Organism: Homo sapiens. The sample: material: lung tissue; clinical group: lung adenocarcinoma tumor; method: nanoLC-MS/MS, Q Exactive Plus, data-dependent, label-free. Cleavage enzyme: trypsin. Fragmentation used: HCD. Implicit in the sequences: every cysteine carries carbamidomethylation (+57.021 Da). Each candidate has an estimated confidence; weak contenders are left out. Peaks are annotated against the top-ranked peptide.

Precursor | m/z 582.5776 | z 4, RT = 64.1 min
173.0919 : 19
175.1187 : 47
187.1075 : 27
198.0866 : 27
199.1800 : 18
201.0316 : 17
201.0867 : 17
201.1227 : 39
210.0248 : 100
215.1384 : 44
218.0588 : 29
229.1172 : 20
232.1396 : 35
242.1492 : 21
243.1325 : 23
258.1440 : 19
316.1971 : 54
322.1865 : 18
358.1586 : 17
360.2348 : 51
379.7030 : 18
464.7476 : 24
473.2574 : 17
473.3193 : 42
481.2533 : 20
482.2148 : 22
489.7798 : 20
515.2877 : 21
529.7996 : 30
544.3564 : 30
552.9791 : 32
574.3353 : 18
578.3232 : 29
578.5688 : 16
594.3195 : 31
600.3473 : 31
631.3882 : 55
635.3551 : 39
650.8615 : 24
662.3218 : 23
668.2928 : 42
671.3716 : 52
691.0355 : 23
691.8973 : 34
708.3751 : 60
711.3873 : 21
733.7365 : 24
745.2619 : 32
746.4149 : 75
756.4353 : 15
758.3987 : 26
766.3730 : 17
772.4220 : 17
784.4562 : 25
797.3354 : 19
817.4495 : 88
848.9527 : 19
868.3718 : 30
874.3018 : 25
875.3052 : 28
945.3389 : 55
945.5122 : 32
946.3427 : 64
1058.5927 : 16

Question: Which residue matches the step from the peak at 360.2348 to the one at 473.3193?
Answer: Gap: 113.0845 | Match: leucine or isoleucine (L/I) | Residue mass: 113.0841

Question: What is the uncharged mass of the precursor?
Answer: Computed: 2326.281 Da. Method: (m/z − 1.00728) × 4.

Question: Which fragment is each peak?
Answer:
- 817.4495: y8
- 746.4149: y7
- 708.3751: y13++
- 631.3882: y6
- 316.1971: y6++
- 671.3716: b6
- 360.2348: y3
- 175.1187: y1
- 215.1384: int. LE-CO
- 473.3193: y4
- 635.3551: b11++
- 201.1227: int. DL-CO
- 232.1396: y2
- 691.8973: b12++
- 552.9791: y15+++
- 945.5122: y9
- 594.3195: y11++
- 544.3564: y5
- 529.7996: y10++
- 578.3232: precursor-NH3++++
- 784.4562: b7
- 464.7476: y9-NH3++
- 733.7365: y20+++
- 650.8615: y12++
- 691.0355: y19+++
- 243.1325: int. LE
- 242.1492: int. LQ
- 515.2877: y14+++
- 229.1172: int. DL
- 848.9527: b15++
- 358.1586: int. DLE
- 473.2574: y9++
- 772.4220: y14++
- 578.5688: precursor-NH3++++ 13C
- 1058.5927: y10

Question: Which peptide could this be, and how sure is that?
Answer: KKLEGDLKDLELQADSAIKGR (99%)

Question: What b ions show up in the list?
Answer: b6, b7, b11, b12 and b15.

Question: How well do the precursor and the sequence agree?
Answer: Taking 582.5787 as the calculated m/z, the error equals -1.9 ppm.

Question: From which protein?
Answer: Myosin-11 (MYH11, P35749), residues 1620 to 1640.

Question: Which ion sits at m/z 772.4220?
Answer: That peak, m/z 772.4220, is y14++: the last 14 residues (KDLELQADSAIKGR), charge 2+.